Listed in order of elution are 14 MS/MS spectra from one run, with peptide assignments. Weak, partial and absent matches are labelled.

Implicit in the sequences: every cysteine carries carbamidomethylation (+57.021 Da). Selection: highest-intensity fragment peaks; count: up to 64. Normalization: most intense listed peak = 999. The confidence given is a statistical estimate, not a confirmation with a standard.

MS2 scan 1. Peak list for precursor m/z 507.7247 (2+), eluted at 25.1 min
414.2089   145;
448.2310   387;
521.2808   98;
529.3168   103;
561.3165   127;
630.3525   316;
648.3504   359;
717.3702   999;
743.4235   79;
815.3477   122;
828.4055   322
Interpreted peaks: 448.2310 = y3; 561.3165 = y4; 648.3504 = y5; 815.3477 = y6; 717.3702 = y6-H3PO4
Top hit: AQS[Phospho]SLCLR
Posterior probability: 0.98
Next best: n/a
Modifications: phosphorylation on S3; Elemental formula: C37H68N13O16PS; Share of listed intensity explained: 65%; Bonds covered: 4 of 7; Source protein: Coiled-coil domain-containing protein 88B (CCDC88B, A6NC98); Location: 1377-1384

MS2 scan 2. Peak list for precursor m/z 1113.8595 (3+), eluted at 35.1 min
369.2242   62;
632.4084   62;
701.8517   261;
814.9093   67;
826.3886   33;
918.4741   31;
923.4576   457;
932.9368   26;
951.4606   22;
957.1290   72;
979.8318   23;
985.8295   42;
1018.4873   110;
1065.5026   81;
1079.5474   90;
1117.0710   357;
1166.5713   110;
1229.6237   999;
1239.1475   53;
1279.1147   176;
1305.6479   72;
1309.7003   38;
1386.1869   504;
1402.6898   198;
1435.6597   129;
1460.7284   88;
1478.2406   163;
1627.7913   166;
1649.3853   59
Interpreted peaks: 369.2242 = y3; 923.4576 = y8; 1079.5474 = y10; 1305.6479 = y12; 1402.6898 = y13; 701.8517 = y13²⁺; 1627.7913 = y16; 1065.5026 = y20-NH3²⁺; 1117.0710 = y22-H3PO4²⁺; 1229.6237 = y24-H3PO4²⁺
Top hit: GTEPSPGGTPQPSRPVS[Phospho]PAGPPEGVPEEAQPPR
Posterior probability: 0.75
Next best: GTEPSPGGTPQPS[Phospho]RPVSPAGPPEGVPEEAQPPR (0.15)
Source protein: B-cell CLL/lymphoma 7 protein family member C (BCL7C, Q8WUZ0); Location: 110-142

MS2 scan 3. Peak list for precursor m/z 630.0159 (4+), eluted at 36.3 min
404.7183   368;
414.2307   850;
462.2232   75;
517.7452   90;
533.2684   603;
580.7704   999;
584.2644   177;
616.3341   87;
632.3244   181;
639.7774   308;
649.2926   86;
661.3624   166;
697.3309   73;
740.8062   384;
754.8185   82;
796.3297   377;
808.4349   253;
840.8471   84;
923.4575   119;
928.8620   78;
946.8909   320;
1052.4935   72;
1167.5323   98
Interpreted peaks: 533.2684 = y4; 661.3624 = y5; 808.4349 = y6; 404.7183 = y6²⁺; 923.4575 = y7; 1052.4935 = y8; 1167.5323 = y9; 584.2644 = y9²⁺; 928.8620 = b15²⁺; 517.7452 = y8-H2O²⁺; 639.7774 = y10-H2O²⁺; 740.8062 = y12-H3PO4²⁺; 840.8471 = y14-H3PO4²⁺; 946.8909 = y16-H3PO4²⁺
Top hit: IYHLPDAES[Phospho]DEDEDFKEQTR
Posterior probability: 0.85
Next best: none of these (0.15)
Modifications: phosphorylation on S9; Elemental formula: C104H154N27O44P; Share of listed intensity explained: 53%; Bonds covered: 6 of 19; Source protein: Septin-2 (SEPTIN2, Q15019); Location: 210-229

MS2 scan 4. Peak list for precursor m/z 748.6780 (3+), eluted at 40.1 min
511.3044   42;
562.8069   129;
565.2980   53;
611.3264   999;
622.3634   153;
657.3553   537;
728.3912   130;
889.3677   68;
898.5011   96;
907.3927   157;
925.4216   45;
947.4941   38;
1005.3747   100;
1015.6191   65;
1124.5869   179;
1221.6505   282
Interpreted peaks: 657.3553 = y7; 728.3912 = y8; 898.5011 = y10; 1124.5869 = y12; 562.8069 = y12²⁺; 1221.6505 = y13; 611.3264 = y13²⁺; 1005.3747 = b11-H2O; 565.2980 = int. PPEGLA
Top hit: SQGGGDGVS[Phospho]PTPPEGLAPGVEAGK
Posterior probability: 0.45
Next best: S[Phospho]QGGGDGVSPTPPEGLAPGVEAGK (0.10); none of these (0.45)

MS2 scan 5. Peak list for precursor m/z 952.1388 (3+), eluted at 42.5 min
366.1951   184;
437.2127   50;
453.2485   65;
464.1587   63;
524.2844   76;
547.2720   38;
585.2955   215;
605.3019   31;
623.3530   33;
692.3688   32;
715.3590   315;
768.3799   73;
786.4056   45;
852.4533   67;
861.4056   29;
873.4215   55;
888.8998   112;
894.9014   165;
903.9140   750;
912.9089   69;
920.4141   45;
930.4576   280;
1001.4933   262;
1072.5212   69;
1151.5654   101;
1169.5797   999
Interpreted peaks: 547.2720 = y5; 715.3590 = y7; 786.4056 = y8; 873.4215 = y9; 437.2127 = y9²⁺; 930.4576 = y10; 1001.4933 = y11; 1072.5212 = y12; 1169.5797 = y13; 585.2955 = y13²⁺; 768.3799 = y8-H2O; 1151.5654 = y13-H2O; 453.2485 = int. PAGGAV
Top hit: LASVPAGGAVAVSAAPGS[Phospho]AAPAAGSAPAAAEEK
Posterior probability: 0.60
Next best: LASVPAGGAVAVS[Phospho]AAPGSAAPAAGSAPAAAEEK (0.15); LAS[Phospho]VPAGGAVAVSAAPGSAAPAAGSAPAAAEEK (0.15)
Source protein: Large ribosomal subunit protein P2 (RPLP2, P05387); Location: 62-94

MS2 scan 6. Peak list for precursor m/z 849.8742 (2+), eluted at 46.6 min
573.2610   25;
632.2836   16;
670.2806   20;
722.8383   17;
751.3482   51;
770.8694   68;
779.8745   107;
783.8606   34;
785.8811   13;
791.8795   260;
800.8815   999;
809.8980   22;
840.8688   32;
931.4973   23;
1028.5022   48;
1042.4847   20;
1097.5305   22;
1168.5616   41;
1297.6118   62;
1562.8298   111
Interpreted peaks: 1168.5616 = y9; 1297.6118 = y10; 783.8606 = y13-H2O²⁺; 800.8815 = parent-H3PO4²⁺; 840.8688 = parent-H2O²⁺
Top hit: NESAESTLHS[Phospho]QFIR
Posterior probability: 0.35
Next best: NESAES[Phospho]TLHSQFIR (0.10); NESAEST[Phospho]LHSQFIR (0.10); none of these (0.45)

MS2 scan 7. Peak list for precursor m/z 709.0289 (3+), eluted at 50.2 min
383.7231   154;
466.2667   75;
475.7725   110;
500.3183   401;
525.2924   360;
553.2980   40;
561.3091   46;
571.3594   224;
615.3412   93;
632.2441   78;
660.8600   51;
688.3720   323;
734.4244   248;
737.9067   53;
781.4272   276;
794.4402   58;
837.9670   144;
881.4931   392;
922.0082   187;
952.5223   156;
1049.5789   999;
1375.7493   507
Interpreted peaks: 881.4931 = y7; 952.5223 = y8; 1049.5789 = y9; 525.2924 = y9²⁺
Top hit: TLDCLMAASIPAVEIFM[Oxidation]VK
Posterior probability: 0.60
Next best: none of these (0.40)

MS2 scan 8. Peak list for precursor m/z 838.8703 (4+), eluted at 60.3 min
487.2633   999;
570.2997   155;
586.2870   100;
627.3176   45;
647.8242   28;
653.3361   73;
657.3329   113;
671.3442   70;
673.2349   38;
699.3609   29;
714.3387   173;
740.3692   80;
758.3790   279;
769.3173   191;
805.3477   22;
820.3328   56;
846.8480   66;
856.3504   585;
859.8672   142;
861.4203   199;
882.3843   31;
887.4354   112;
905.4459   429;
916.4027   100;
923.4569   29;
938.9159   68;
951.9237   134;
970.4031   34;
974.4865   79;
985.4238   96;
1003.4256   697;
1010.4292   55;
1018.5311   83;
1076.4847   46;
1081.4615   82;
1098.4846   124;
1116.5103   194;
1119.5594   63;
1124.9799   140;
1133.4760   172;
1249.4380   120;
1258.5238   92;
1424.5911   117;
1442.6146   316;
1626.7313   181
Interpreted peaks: 487.2633 = y5; 769.3173 = y7; 856.3504 = y8; 1003.4256 = y9; 1116.5103 = y10; 805.3477 = y15²⁺; 570.2997 = y6-H3PO4; 671.3442 = y7-H3PO4; 758.3790 = y8-H3PO4; 905.4459 = y9-H3PO4; 985.4238 = y9-H2O; 1018.5311 = y10-H3PO4; 1098.4846 = y10-H2O; 1119.5594 = y11-H3PO4; 846.8480 = y16-H2O²⁺; 1424.5911 = b26-H2O²⁺
Top hit: TVAISDAAQLPHDYCTT[Phospho]PGGTLFSTT[Phospho]PGGTR
Posterior probability: 0.30
Next best: TVAIS[Phospho]DAAQLPHDYCTTPGGTLFSTT[Phospho]PGGTR (0.20); T[Phospho]VAISDAAQLPHDYCTTPGGTLFSTT[Phospho]PGGTR (0.20); TVAISDAAQLPHDY[Phospho]CTTPGGTLFSTT[Phospho]PGGTR (0.10); none of these (0.20)

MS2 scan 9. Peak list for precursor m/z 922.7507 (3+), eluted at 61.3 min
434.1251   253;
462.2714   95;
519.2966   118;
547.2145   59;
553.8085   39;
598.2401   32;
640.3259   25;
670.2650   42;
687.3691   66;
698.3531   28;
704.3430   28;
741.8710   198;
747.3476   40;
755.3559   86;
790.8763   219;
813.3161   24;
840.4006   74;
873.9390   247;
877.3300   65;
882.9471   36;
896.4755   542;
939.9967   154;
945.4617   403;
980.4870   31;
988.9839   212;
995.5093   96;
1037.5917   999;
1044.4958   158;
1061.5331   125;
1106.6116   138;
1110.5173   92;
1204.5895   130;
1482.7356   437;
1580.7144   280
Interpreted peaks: 462.2714 = y4; 687.3691 = y6; 1037.5917 = y9; 519.2966 = y9²⁺; 1204.5895 = y10; 747.3476 = y13²⁺; 1580.7144 = y14; 840.4006 = y15²⁺; 945.4617 = y17²⁺; 988.9839 = y18²⁺; 1110.5173 = y20²⁺; 434.1251 = b3; 547.2145 = b4; 877.3300 = b7; 1106.6116 = y10-H3PO4; 553.8085 = y10-H3PO4²⁺; 698.3531 = y13-H3PO4²⁺; 1482.7356 = y14-H3PO4; 741.8710 = y14-H3PO4²⁺; 896.4755 = y17-H3PO4²⁺; 939.9967 = y18-H3PO4²⁺; 1044.4958 = y19-NH3²⁺; 1061.5331 = y20-H3PO4²⁺; 598.2401 = b5-CH4SO
Top hit: [Acetyl]-M[Oxidation]EDLDQSPLVSSSDS[Phospho]PPRPQPAFK
Posterior probability: 0.90
Next best: n/a
Modifications: acetylation on the N-terminus, oxidation on M1 and phosphorylation on S15; Elemental formula: C115H181N30O45PS; Share of listed intensity explained: 85%; Bonds covered: 11 of 23; Source protein: Reticulon-4 (RTN4, Q9NQC3); Location: 1-24

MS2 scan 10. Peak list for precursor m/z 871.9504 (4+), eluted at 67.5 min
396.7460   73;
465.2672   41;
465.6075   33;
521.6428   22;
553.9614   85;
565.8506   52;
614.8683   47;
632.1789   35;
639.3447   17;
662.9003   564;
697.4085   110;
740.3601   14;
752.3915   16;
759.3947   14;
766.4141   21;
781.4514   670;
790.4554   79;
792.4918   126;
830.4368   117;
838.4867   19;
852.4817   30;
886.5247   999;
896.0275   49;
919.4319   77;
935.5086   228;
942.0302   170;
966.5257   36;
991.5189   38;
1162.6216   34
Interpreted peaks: 792.4918 = y7; 396.7460 = y7²⁺; 565.8506 = y10²⁺; 662.9003 = y12²⁺; 830.4368 = y15²⁺; 553.9614 = y15³⁺; 935.5086 = y17²⁺; 766.4141 = b7; 966.5257 = b9; 697.4085 = y13-H3PO4²⁺; 781.4514 = y15-H3PO4²⁺; 886.5247 = y17-H3PO4²⁺
Top hit: ILEGPQQSLSGS[Phospho]PLQPIPAS[Phospho]PPPQIPPGLRPR
Posterior probability: 0.70
Next best: ILEGPQQSLS[Phospho]GSPLQPIPAS[Phospho]PPPQIPPGLRPR (0.20); none of these (0.10)
Source protein: DNA-directed RNA polymerase I subunit RPA34 (POLR1G, O15446); Location: 117-148

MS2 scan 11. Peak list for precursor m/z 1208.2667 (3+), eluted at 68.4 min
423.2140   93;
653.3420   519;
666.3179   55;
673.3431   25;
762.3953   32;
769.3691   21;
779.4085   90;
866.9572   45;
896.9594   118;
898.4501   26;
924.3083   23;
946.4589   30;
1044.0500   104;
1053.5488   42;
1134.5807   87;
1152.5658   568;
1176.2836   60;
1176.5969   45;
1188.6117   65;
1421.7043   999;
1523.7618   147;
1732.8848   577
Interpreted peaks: 653.3420 = y5; 1152.5658 = y10; 1421.7043 = y13; 1732.8848 = y16; 866.9572 = y16²⁺; 666.3179 = b6; 779.4085 = b7; 673.3431 = b12²⁺; 896.9594 = b17-H3PO4²⁺; 1176.5969 = b22-H2O²⁺
Top hit: ESQLAHIKDEPPPLS[Phospho]PAPLTPATPSSLDPFFSR
Posterior probability: 0.60
Next best: none of these (0.40)

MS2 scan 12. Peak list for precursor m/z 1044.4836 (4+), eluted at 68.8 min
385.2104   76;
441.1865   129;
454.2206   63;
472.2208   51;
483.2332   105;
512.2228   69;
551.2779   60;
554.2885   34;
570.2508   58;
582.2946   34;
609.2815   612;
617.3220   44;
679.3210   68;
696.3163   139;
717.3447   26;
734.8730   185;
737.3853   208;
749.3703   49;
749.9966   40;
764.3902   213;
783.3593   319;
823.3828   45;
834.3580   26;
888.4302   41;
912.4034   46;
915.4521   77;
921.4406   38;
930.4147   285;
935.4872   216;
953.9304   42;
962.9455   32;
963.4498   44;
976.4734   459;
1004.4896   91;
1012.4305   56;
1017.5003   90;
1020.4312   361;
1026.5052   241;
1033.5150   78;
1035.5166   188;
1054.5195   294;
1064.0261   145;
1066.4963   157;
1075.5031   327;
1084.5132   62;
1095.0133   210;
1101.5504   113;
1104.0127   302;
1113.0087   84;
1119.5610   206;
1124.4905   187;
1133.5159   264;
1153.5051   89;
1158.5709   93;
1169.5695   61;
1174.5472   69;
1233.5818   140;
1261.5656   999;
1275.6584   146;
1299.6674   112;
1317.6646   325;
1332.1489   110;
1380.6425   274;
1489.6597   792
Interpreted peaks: 617.3220 = y5; 764.3902 = y6; 976.4734 = y8; 1124.4905 = y19²⁺; 749.9966 = y19³⁺; 385.2104 = b4; 737.3853 = b8; 935.4872 = b10; 1119.5610 = b12; 1317.6646 = b14; 1158.5709 = y10-H3PO4; 734.8730 = y13-H3PO4²⁺; 912.4034 = y16-H3PO4²⁺; 962.9455 = y17-H3PO4²⁺; 1075.5031 = y19-H3PO4²⁺; 1104.0127 = y20-H3PO4²⁺; 1380.6425 = y25-H3PO4²⁺; 551.2779 = b6-H2O; 1101.5504 = b12-H2O; 1299.6674 = b14-H2O; 963.4498 = y17-H3PO4²⁺ iso1
Top hit: LAEAPSPAPTPSPTPVEDLGPQTSTS[Phospho]PGRLS[Phospho]PDFAEELR
Posterior probability: 0.40
Next best: LAEAPSPAPTPSPTPVEDLGPQTS[Phospho]TSPGRLS[Phospho]PDFAEELR (0.15); LAEAPSPAPTPSPTPVEDLGPQT[Phospho]STSPGRLS[Phospho]PDFAEELR (0.15); LAEAPSPAPTPSPTPVEDLGPQTST[Phospho]SPGRLS[Phospho]PDFAEELR (0.05); none of these (0.25)

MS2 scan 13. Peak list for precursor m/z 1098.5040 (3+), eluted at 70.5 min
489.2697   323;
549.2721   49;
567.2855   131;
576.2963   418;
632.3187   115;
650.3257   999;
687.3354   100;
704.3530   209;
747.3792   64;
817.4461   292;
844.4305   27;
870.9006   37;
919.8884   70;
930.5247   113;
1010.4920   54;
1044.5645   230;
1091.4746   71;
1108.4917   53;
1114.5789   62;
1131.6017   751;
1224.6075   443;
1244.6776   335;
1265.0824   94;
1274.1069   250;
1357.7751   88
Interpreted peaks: 489.2697 = y5; 576.2963 = y6; 704.3530 = y7; 817.4461 = y8; 930.5247 = y9; 1044.5645 = y10; 1131.6017 = y11; 1244.6776 = y12; 1357.7751 = y13; 567.2855 = b6; 687.3354 = y7-NH3; 1114.5789 = y11-NH3; 1224.6075 = y25-H3PO4²⁺; 1265.0824 = y25-NH3²⁺; 549.2721 = b6-H2O; 650.3257 = b7-H3PO4; 747.3792 = b8-H3PO4; 844.4305 = b9-H3PO4; 1108.4917 = b11-H3PO4; 919.8884 = b19-H3PO4²⁺
Top hit: HSVTAAT[Phospho]PPPS[Phospho]PTSGESGDLLSNLLQSPSSAK
Posterior probability: 0.50
Next best: HSVTAAT[Phospho]PPPSPTSGES[Phospho]GDLLSNLLQSPSSAK (0.10); HSVTAAT[Phospho]PPPSPTS[Phospho]GESGDLLSNLLQSPSSAK (0.05); none of these (0.35)

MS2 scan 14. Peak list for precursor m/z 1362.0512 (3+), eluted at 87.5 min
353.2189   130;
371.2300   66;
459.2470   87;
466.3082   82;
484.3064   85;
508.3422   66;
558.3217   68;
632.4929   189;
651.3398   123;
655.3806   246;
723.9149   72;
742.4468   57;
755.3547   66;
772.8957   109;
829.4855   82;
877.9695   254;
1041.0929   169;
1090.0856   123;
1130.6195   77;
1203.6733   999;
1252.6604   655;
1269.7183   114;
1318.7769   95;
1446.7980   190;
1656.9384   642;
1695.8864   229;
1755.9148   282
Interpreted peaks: 558.3217 = y6; 655.3806 = y7; 772.8957 = y15²⁺; 877.9695 = y17²⁺; 1090.0856 = y21²⁺; 1252.6604 = y24²⁺; 371.2300 = b4; 484.3064 = b5; 1446.7980 = y15-H3PO4; 723.9149 = y15-H3PO4²⁺; 1656.9384 = y17-H3PO4; 1041.0929 = y21-H3PO4²⁺; 1203.6733 = y24-H3PO4²⁺; 353.2189 = b4-H2O; 466.3082 = b5-H2O; 742.4468 = b7-H2O; 829.4855 = b8-H2O; 651.3398 = int. PVEPLD
Top hit: LASVLLYSDYGIGEVPVEPLDVPLPSTIRPAS[Phospho]PVAGSPK
Posterior probability: 0.40
Next best: LASVLLYSDYGIGEVPVEPLDVPLPS[Phospho]TIRPASPVAGSPK (0.15); none of these (0.45)

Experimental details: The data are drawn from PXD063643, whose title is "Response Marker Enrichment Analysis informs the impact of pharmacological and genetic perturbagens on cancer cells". Source organism: Homo sapiens. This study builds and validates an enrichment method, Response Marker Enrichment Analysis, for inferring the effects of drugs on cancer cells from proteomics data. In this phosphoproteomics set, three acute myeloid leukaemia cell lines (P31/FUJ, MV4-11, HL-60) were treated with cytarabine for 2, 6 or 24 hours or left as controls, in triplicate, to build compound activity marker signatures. Sample conditions: strain: MV4-11; material: acute myeloid leukaemia cell line cells; health: acute myeloid leukaemia; treatment: cytarabine; dose: 2 µM; time: 2 h; extract: phosphopeptide enrichment (TiO2). The peptides come from proteins digested with trypsin. Acquired on Q Exactive.